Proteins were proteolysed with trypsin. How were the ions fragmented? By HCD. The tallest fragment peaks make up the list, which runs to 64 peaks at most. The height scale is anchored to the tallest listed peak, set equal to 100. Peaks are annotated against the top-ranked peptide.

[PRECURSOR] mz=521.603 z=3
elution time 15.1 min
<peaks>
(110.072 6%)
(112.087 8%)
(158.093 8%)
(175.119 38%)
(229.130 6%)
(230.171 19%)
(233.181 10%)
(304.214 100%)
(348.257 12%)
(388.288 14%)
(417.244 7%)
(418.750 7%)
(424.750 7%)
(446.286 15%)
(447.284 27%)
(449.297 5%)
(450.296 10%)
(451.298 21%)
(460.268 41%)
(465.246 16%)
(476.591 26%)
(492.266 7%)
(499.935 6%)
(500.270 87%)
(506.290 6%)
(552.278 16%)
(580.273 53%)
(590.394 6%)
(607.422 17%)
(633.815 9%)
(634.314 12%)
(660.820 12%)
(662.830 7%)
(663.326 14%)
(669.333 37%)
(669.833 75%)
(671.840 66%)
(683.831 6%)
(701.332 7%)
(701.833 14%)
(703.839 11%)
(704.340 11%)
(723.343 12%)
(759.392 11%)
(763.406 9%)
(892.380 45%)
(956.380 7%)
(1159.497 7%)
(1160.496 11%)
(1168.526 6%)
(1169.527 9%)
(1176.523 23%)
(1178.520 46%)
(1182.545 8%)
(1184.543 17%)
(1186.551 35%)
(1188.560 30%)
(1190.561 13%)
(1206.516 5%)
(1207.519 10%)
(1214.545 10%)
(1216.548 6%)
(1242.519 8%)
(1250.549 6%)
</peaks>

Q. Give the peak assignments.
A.
* 112.087 = R-17 immonium
* 158.093 = y1-17
* 175.119 = y1
* 304.214 = y2^2
* 418.750 = y4^2
* 460.268 = y5-64^2
* 465.246 = b1
* 492.266 = y5^2
* 500.270 = prec-64^3
* 552.278 = a2
* 580.273 = b2
* 590.394 = y2-17
* 607.422 = y2
* 892.380 = b5-64
* 956.380 = b5

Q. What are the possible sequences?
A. [+304.2071]-C[+57.0215]DM[+15.9949]NDK[+304.2071]R
Match confidence: 0.98

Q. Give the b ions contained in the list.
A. b1, b2 and b5.

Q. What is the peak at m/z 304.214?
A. m/z 304.214 corresponds to y2^2, i.e. the last 2 residues (KR), charge 2+.

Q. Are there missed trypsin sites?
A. 1, after K6.